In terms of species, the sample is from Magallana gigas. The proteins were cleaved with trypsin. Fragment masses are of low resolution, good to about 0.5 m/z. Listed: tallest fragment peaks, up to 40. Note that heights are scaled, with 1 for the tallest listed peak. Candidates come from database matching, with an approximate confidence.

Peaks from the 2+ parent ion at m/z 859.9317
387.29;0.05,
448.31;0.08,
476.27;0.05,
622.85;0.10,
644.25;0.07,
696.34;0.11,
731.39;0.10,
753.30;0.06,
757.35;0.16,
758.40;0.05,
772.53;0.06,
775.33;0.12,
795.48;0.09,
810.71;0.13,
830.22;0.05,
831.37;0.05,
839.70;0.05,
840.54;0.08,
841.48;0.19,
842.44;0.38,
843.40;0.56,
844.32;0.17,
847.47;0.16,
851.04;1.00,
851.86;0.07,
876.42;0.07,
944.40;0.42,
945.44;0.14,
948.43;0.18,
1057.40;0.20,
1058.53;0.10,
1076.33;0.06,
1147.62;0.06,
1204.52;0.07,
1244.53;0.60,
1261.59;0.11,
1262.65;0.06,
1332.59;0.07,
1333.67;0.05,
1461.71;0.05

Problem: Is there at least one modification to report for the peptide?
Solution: No, none.

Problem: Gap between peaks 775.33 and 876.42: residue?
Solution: The residue matching the gap of 101.09 is threonine (T), residue mass 101.05.

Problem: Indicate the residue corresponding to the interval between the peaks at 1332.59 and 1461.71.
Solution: Subtraction gives 129.12, which matches the residue mass of glutamate (E) (129.04).

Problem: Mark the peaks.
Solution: 851.04 [p-H2O++], 1244.53 [y11-NH3], 843.40 [y7], 944.40 [y8], 1057.40 [y9], 844.32 [y7 isotope], 757.35 [b7-H2O], 945.44 [y8 isotope], 775.33 [b7], 1261.59 [y11], 731.39 [y13++], 1058.53 [y9 isotope], 795.48 [y14++], 1332.59 [y12], 1204.52 [y10], 644.25 [b6-H2O], 876.42 [b8], 1262.65 [y11 isotope], 1333.67 [y12 isotope], 1461.71 [y13]

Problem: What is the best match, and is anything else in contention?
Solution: EKEAGFITPENVEQK
Conf.: near certain, 99%